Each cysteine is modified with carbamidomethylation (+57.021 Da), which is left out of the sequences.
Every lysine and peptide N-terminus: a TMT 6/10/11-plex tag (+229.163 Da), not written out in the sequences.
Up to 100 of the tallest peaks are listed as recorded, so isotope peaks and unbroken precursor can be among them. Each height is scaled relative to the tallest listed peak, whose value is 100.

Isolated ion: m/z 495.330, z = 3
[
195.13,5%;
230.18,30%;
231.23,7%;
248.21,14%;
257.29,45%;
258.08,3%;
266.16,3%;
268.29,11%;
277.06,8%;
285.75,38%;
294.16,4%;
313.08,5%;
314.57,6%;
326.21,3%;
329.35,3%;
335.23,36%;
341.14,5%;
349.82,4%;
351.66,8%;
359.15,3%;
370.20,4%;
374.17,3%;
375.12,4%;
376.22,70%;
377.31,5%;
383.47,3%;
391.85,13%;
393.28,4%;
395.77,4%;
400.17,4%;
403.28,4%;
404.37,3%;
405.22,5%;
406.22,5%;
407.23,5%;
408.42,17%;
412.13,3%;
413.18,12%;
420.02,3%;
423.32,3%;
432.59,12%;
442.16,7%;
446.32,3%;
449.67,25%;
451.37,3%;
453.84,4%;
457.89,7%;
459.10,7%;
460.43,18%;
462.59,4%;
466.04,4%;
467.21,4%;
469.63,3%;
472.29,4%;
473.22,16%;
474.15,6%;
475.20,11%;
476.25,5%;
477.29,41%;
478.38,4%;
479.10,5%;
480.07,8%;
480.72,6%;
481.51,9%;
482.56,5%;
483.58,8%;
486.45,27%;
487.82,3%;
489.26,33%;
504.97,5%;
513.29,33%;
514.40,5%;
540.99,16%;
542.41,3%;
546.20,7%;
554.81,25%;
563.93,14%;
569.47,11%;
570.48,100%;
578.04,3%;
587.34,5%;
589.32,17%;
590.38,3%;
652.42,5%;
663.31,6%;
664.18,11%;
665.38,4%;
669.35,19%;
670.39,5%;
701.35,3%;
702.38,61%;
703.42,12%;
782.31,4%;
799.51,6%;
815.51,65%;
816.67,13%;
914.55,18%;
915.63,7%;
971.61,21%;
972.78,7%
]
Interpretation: VIFLLVGHK 0.90
Chemical formula: C67[13C]8H124N14[15N]2O14
Theoretical neutral mass: 1482.9692 Da
Matched intensity: 60%
Measured neutral mass: 1482.968 Da
Peaks accounted for: 376.22 y1, 513.29 y2, 257.29 y2++, 570.48 y3, 285.75 y3++, 669.35 y4, 335.23 y4++, 391.85 y5++, 589.32 b3, 702.38 b4, 815.51 b5, 408.42 b5++, 914.55 b6, 971.61 b7, 486.45 b7++, 554.81 b8++, 477.29 b7-H2O++, 489.26 parent-H2O+++, 377.31 y1 13C, 514.40 y2 13C, 590.38 b3 13C, 670.39 y4 13C, 703.42 b4 13C, 816.67 b5 13C, 915.63 b6 13C, 972.78 b7 13C

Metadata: This one is from Homo sapiens. enzyme=trypsin. Acquisition details: instrument Orbitrap Fusion, fragmentation CID. Low-resolution MS/MS; allow 0.5 m/z on fragment masses.